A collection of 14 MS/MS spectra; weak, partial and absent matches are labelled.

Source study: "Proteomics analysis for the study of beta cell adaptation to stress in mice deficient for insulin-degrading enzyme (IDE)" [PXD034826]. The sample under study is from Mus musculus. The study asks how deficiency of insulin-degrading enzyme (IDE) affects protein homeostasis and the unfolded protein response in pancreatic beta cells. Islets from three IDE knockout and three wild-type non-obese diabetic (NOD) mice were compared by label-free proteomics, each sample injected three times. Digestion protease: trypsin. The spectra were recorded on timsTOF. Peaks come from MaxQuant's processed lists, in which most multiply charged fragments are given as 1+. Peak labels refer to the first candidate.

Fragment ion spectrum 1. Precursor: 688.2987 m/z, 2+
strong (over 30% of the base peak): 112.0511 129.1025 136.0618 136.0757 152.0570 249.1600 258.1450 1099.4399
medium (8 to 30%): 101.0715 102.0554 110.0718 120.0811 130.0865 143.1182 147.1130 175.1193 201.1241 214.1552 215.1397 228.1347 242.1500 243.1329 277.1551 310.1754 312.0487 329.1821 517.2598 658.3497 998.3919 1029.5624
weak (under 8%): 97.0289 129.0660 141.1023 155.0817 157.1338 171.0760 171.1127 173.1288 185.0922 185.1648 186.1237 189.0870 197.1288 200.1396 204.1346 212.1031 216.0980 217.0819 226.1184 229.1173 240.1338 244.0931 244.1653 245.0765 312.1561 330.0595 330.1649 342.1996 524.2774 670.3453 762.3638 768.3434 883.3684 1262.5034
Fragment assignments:
- 102.06: imm. E
- 129.10: y1-H2O+
- 130.09: y1-NH3+
- 136.08: imm. Y
- 147.11: y1+
- 249.16: a2+
- 277.16: b2+
- 310.18: y2+
- 524.28: y4+
- 768.34: y6+
- 883.37: y7+
- 998.39: y8+
- 1099.44: y9+
- 1262.50: y10+
Ranking:
  LYTDDEDDVYK, very strong, 99%

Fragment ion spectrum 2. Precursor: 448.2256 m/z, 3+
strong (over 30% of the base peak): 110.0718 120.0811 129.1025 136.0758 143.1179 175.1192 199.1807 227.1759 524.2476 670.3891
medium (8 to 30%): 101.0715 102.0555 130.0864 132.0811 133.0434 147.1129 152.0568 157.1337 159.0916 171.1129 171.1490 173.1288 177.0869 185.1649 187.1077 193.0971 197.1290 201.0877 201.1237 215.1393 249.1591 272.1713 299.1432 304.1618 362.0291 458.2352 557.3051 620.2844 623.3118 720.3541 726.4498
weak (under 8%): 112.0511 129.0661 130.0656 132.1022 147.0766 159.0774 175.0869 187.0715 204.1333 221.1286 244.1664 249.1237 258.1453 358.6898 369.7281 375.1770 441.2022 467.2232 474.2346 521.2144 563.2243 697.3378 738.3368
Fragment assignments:
- 102.06: imm. E
- 120.08: imm. F
- 136.08: imm. Y
- 175.12: y1+
- 258.15: b2+
- 304.16: y2+
- 467.22: y3+
- 474.23: b4-H2O+
- 524.25: y4+
- 623.31: y5+
- 720.35: b6+
- 738.34: y6+
Ranking:
  KEFSIDVGYER, very strong, 99%

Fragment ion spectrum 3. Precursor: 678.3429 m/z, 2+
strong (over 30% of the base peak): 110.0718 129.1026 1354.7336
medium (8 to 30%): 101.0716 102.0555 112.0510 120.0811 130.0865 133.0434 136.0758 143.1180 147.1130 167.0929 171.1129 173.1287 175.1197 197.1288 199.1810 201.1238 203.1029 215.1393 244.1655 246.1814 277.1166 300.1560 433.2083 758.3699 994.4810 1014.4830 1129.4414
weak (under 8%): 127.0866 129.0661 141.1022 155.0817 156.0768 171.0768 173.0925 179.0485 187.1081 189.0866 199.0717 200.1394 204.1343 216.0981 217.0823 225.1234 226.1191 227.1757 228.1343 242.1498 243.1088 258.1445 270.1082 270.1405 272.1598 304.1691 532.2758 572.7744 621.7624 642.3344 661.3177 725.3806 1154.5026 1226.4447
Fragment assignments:
- 101.07: imm. Q
- 102.06: a1+
- 129.10: y1-H2O+
- 130.09: y1-NH3+
- 147.11: y1+
- 215.14: a2+
- 225.12: b2-H2O+
- 532.28: y5+
- 661.32: y6+
- 758.37: y7+
Ranking:
  EIQNLPENSPSK, strong, 90%

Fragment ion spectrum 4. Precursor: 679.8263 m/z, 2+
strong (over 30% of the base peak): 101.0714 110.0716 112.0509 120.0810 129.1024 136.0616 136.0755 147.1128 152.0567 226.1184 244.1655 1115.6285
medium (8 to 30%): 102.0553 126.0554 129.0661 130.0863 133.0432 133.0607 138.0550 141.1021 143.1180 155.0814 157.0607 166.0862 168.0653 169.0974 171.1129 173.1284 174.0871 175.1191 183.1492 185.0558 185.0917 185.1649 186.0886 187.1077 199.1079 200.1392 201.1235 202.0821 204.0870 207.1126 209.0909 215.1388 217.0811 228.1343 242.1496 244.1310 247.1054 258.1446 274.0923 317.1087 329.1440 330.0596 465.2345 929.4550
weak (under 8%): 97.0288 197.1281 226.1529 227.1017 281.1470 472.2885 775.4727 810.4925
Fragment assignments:
- 102.06: imm. E
- 129.10: y1-H2O+
- 130.09: y1-NH3+
- 147.11: y1+
- 174.09: a2+
- 185.06: b2-NH3+
- 202.08: b2+
- 226.15: y2-H2O+
- 244.17: y2+
- 317.11: b3+
- 465.23: y8++
- 929.46: y8+
Ranking:
  NSDIEDDNIVPK, strong, 90%

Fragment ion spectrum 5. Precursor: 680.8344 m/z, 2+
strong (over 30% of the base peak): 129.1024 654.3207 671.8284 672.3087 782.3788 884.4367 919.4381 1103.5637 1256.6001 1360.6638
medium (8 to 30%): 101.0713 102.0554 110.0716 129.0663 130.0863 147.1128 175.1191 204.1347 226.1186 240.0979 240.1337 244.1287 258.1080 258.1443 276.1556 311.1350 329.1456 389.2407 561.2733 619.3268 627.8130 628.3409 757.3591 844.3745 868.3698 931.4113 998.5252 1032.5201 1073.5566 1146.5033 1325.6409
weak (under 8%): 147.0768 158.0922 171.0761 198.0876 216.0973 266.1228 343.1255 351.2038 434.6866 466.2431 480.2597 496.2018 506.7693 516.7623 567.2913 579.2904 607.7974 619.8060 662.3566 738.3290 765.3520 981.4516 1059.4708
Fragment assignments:
- 101.07: imm. Q
- 102.06: a1+
- 110.07: imm. H
- 158.09: y1-NH3+
- 175.12: y1+
- 198.09: int QS-H2O
- 216.10: int QS
- 240.10: b2-H2O+
- 258.11: b2+
- 266.12: int HQ
- 311.14: b3-H2O+
- 329.15: b3+
- 466.24: y3+
- 516.76: y8++
- 561.27: b5-H2O+
- 567.29: y4+
- 579.29: b5+
- 607.80: y10-NH3++
- 654.32: y5+
- 671.83: p-H2O++
- 765.35: y6-NH3+
- 782.38: y6+
- 919.44: y7+
- 1032.52: y8+
- 1103.56: y9+
- 1360.66: p+
Ranking:
  EQALHQSTYQR, very strong, 99%

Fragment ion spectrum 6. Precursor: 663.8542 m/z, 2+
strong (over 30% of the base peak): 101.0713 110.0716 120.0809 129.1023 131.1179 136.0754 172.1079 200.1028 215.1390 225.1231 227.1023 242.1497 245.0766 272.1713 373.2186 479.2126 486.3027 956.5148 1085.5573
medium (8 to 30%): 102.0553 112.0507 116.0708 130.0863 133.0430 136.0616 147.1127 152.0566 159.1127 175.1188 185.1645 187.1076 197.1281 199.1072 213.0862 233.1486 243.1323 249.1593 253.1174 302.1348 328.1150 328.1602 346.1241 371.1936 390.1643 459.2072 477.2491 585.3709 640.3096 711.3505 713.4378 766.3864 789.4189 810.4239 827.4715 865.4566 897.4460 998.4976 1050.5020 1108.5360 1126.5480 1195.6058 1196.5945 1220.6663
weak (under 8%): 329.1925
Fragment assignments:
- 101.07: imm. Q
- 102.06: imm. E
- 175.12: y1+
- 225.12: b2-NH3+
- 242.15: b2+
- 272.17: y2+
- 371.19: b3+
- 373.22: y3+
- 486.30: y4+
- 585.37: y5+
- 827.47: y7+
- 956.51: y8+
- 1085.56: y9+
- 1195.61: y10-H2O+
- 1196.59: y10-NH3+
Ranking:
  LQEENQVITPR, very strong, 99%

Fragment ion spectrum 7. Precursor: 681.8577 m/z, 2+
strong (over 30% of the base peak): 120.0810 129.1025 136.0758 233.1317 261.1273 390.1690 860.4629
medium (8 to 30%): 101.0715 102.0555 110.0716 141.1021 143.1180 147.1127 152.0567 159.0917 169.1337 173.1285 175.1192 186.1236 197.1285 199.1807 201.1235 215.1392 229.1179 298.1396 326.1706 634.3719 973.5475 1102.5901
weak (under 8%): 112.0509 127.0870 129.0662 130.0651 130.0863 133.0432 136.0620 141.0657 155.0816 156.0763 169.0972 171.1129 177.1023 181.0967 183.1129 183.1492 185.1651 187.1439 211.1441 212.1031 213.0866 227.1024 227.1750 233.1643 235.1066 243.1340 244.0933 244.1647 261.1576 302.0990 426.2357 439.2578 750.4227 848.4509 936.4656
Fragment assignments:
- 101.07: int AG-CO
- 102.06: imm. E
- 120.08: imm. F
- 129.07: int AG
- 175.12: y1+
- 183.15: int LP-CO
- 197.13: b2-CH4SO+
- 211.14: int LP
- 215.14: int LE-CO
- 227.10: int PE
- 233.13: a2+
- 233.16: int FL-CO
- 243.13: int LE
- 261.13: b2+
- 261.16: int FL
- 298.14: int PEA
- 326.17: b3-CH4SO+
- 390.17: b3+
- 439.26: b4-CH4SO+
- 634.37: y6+
- 860.46: y8+
- 973.55: y9+
- 1102.59: y10+
Ranking:
  M[+15.9949]LELPEAFLAGR, strong, 90%

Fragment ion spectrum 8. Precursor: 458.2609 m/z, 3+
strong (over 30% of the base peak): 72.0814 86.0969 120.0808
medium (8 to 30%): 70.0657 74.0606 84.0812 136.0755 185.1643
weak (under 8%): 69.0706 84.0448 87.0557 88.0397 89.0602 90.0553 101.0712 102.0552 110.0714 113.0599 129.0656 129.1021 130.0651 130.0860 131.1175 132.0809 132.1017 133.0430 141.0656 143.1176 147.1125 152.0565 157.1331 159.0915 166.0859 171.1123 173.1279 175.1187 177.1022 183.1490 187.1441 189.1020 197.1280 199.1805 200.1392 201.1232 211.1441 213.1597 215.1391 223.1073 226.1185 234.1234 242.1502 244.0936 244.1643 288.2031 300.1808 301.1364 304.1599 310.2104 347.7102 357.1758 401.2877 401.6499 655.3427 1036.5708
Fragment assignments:
- 70.07: imm. P
- 74.06: y1++
- 84.04: imm. Q-NH3
- 84.08: imm. K-NH3
- 86.10: imm. L/I
- 101.07: imm. Q
- 120.08: imm. F
- 129.10: y1-H2O+
- 130.09: y1-NH3+
- 147.11: y1+
- 173.13: int SI-CO
- 183.15: int PI-CO
- 201.12: int SI
- 211.14: int PI
- 244.16: y2+
Ranking:
  SKMQSIFPPIPK, very weak, 35%

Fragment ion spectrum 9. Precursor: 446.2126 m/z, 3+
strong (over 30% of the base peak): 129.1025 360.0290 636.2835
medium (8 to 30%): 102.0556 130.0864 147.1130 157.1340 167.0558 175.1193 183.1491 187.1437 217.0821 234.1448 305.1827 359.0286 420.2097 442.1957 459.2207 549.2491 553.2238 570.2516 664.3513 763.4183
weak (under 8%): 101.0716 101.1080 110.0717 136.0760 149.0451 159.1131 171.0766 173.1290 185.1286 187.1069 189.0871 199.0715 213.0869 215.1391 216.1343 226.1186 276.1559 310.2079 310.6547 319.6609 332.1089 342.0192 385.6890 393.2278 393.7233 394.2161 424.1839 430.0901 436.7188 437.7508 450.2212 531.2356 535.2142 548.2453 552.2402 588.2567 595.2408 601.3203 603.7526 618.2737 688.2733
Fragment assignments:
- 101.07: imm. Q
- 101.11: imm. K
- 102.06: a1+
- 129.10: y1-H2O+
- 130.09: y1-NH3+
- 147.11: y1+
- 189.09: a2+
- 199.07: b2-H2O+
- 216.13: y2-H2O+
- 217.08: b2+
- 234.14: y2+
- 305.18: y3+
- 332.11: int SED
- 385.69: b7-H2O++
- 420.21: y4+
- 442.20: b4-H2O+
- 459.22: int SKDQ
- 531.24: y5-H2O+
- 549.25: y5+
- 552.24: b10++
- 570.25: b5-H2O+
- 588.26: b5+
- 618.27: y6-H2O+
- 636.28: y6+
Ranking:
  ESKDQLSEDASK, very strong, 99%

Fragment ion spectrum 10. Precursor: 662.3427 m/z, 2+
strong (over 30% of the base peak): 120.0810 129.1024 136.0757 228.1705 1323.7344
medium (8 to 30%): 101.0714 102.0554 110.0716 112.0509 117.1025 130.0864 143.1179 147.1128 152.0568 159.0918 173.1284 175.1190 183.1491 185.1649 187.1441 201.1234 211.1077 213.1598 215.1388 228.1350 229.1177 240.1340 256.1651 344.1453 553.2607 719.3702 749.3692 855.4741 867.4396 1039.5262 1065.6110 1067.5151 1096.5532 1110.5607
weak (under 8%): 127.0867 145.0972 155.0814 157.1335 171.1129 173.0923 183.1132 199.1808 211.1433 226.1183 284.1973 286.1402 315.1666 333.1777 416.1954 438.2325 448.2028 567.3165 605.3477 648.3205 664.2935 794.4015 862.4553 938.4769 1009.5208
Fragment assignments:
- 101.07: imm. Q
- 102.06: imm. E
- 120.08: imm. F
- 129.10: y1-H2O+
- 130.09: y1-NH3+
- 147.11: y1+
- 211.11: b2-NH3+
- 228.14: b2+
- 286.14: int LDG
- 315.17: b3+
- 333.18: y3+
- 448.20: y4+
- 648.32: y6+
- 749.37: y7+
- 862.46: y8+
- 1009.52: y9+
- 1096.55: y10+
Ranking:
  VQSFLTSLDGEK, very strong, 99%

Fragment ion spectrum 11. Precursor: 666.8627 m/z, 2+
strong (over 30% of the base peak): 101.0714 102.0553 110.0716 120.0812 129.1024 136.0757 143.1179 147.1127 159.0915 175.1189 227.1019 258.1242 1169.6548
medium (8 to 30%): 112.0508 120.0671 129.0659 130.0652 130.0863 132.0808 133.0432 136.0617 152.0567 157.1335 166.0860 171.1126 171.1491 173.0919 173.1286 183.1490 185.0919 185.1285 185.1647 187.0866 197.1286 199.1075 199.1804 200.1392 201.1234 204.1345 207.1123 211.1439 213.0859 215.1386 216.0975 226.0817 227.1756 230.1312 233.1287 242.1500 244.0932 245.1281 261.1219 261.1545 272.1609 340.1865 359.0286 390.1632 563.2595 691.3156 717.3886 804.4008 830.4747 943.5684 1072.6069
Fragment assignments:
- 101.07: imm. Q
- 102.06: imm. E
- 129.10: y1-H2O+
- 130.09: y1-NH3+
- 136.08: imm. Y
- 147.11: y1+
- 233.13: a2+
- 261.12: b2+
- 340.19: int PEL
- 390.16: b3+
- 717.39: y6+
- 830.47: y7+
- 943.57: y8+
- 1072.61: y9+
- 1169.65: y10+
Ranking:
  YPELLNTNQLK, very strong, 99%

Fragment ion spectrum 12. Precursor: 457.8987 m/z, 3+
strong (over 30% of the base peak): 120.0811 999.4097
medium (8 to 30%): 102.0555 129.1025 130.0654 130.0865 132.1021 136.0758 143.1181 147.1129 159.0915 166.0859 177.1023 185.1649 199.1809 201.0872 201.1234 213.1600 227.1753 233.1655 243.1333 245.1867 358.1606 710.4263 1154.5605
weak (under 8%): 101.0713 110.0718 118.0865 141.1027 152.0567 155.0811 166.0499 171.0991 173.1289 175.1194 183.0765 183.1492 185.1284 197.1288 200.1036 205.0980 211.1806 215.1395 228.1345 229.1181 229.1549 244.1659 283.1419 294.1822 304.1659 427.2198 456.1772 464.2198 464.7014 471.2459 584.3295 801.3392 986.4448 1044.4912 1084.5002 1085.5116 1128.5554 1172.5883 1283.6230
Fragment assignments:
- 102.06: imm. E
- 120.08: imm. F
- 129.10: b2++
- 130.09: y1-NH3+
- 147.11: y1+
- 159.09: imm. W
- 986.44: y7+
Ranking:
  KKEM[+15.9949]MWDFLK, weak, 45%
  KKEMM[+15.9949]WDFLK, weak, 40%
Too few site-determining ions to place the modification firmly.

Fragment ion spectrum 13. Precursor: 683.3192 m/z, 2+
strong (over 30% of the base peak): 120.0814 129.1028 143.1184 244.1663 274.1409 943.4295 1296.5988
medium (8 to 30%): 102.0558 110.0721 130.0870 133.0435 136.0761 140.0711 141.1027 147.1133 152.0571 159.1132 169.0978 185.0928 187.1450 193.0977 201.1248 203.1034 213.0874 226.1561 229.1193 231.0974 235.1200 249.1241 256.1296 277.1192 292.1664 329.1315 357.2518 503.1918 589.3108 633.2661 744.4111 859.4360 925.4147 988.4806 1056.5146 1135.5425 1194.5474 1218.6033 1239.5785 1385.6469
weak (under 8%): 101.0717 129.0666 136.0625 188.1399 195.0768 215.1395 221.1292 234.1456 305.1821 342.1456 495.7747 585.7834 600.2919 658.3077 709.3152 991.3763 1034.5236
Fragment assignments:
- 102.06: a1+
- 120.08: imm. F
- 129.10: y1-H2O+
- 130.09: y1-NH3+
- 133.04: imm. C(cam)
- 147.11: y1+
- 203.10: a2+
- 213.09: b2-H2O+
- 226.16: y2-H2O+
- 231.10: b2+
- 244.17: y2+
- 357.25: y3+
- 503.19: int DC[+57.0215]NL
- 744.41: y6+
- 859.44: y7+
- 988.48: y8+
- 991.38: b8-H2O+
- 1135.54: y9+
Ranking:
  ETFEDC[+57.0215]NLLPK, strong, 95%

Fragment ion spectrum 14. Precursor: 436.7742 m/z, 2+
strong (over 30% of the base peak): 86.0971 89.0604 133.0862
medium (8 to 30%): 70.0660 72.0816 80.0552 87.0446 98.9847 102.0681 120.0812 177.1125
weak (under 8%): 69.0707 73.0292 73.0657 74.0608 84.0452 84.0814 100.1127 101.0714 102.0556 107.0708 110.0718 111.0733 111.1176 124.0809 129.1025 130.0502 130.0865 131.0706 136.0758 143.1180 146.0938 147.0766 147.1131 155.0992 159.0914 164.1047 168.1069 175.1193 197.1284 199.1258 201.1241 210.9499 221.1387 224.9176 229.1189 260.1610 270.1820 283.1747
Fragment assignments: no ion series assigned
Ranking: unknown